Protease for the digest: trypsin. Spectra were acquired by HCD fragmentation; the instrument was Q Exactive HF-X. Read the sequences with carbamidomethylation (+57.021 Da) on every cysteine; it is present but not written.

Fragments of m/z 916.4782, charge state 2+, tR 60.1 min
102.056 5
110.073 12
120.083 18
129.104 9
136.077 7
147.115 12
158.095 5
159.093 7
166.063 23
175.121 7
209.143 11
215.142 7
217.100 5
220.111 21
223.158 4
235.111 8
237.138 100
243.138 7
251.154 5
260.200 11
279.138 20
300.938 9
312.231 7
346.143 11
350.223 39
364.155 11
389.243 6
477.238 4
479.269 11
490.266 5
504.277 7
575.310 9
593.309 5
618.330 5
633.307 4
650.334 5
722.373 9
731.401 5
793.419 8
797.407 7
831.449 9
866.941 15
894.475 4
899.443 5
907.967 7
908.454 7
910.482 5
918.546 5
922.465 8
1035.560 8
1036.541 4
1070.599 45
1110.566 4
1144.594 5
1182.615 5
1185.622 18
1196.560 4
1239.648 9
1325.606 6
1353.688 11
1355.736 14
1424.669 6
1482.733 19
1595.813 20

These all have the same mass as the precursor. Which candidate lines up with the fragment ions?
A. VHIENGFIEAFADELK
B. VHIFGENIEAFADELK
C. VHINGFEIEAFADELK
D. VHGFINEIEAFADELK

Answer A: VHIENGFIEAFADELK. Matched b and y ion counts: 21 for A, 15 for B, 15 for C and 13 for D.

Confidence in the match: confident, 99%
Matched peaks: 102.056 [immonium E], 110.073 [immonium H], 120.083 [immonium F], 129.104 [y1-H2O], 147.115 [y1], 209.143 [a2], 215.142 [IE-CO internal], 223.158 [HI-CO internal], 237.138 [b2], 243.138 [IE internal], 251.154 [HI internal], 260.200 [y2], 350.223 [b3], 389.243 [y3], 479.269 [b4], 504.277 [y4], 575.310 [y5], 593.309 [b5], 633.307 [b6-NH3], 650.334 [b6], 722.373 [y6], 793.419 [y7], 797.407 [b7], 866.941 [y15++], 907.967 [precursor-NH3++], 910.482 [b8], 922.465 [y8], 1035.560 [y9], 1110.566 [b10], 1182.615 [y10], 1239.648 [y11], 1353.688 [y12], 1482.733 [y13], 1595.813 [y14]